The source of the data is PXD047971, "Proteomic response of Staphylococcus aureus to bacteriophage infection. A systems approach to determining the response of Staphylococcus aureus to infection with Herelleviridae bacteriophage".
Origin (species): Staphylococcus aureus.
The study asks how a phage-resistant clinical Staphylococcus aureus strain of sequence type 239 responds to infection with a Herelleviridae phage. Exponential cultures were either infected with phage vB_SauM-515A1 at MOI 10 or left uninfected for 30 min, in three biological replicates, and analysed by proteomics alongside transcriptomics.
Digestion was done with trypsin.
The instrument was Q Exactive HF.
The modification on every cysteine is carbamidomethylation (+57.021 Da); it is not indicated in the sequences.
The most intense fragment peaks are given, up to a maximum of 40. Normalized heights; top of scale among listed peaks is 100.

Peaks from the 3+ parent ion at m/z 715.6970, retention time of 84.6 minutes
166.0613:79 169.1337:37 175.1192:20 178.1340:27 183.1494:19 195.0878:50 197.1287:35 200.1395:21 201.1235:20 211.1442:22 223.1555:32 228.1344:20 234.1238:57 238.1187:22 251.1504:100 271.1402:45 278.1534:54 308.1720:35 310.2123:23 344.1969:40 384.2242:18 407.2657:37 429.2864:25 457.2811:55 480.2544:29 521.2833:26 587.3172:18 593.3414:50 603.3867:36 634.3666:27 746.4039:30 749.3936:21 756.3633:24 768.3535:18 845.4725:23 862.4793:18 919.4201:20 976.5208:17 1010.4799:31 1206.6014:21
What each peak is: {"a2": 223.1555, "b2": 251.1504, "internal GVN": 271.1402, "y2": 278.1534, "b3": 308.1720, "internal GVNL": 384.2242, "b5": 521.2833, "b6": 634.3666, "y6": 756.3633, "b8": 862.4793, "y7": 919.4201}
Sequence: IHGVNLIDINHYSEYVMK - 90%
Elemental formula: C97H149N25O28S | Calculated mass: 2144.0725 Da | Precursor mass error: -1.5 ppm